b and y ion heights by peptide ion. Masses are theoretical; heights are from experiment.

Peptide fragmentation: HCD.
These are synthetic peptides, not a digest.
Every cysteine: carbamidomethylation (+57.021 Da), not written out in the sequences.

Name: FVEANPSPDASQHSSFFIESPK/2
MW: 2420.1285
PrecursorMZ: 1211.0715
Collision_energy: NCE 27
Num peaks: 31
244.166 30 y2
247.144 17 b2
331.198 28 y3
376.187 17 b3
447.224 10 b4
460.240 13 y4
561.267 33 b5
573.324 10 y5
658.320 5 b6
720.393 11 y6
745.352 12 b7
838.899 16 y15^2+
867.461 5 y7
882.415 5 y16^2+
930.942 100 y17^2+
954.493 8 y8
957.431 7 b9
987.963 34 y18^2+
1023.482 26 y19^2+
1041.525 17 y9
1088.003 20 y20^2+
1138.019 4 b21^2+
1178.584 10 y10
1306.643 5 y11
1380.618 4 b13
1393.675 6 y12
1464.712 13 y13
1676.792 30 y15
1763.823 8 y16
1860.876 34 y17
1961.903 3 b18

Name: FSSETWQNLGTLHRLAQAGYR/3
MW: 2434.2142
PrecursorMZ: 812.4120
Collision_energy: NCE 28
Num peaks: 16
175.119 5 y1
235.108 12 b2
451.182 2 b4
467.764 5 y8^2+
536.294 2 y9^2+
592.836 5 y10^2+
643.360 5 y11^2+
671.871 40 y12^2+
728.413 27 y13^2+
785.434 48 y14^2+
849.463 88 y15^2+
942.503 77 y16^2+
993.027 58 y17^2+
1057.548 100 y18^2+
1101.064 43 y19^2+
1144.580 20 y20^2+

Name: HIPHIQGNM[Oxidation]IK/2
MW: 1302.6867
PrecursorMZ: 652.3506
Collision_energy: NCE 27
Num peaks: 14
147.113 5 y1
251.150 73 b2
260.197 2 y2
478.753 4 y8^2+
485.262 2 b4
522.756 12 b9^2+
527.279 38 y9^2+
578.297 3 y5
583.821 4 y10^2+
706.355 3 y6
819.439 6 y7
956.498 3 y8
1044.504 3 b9
1053.551 100 y9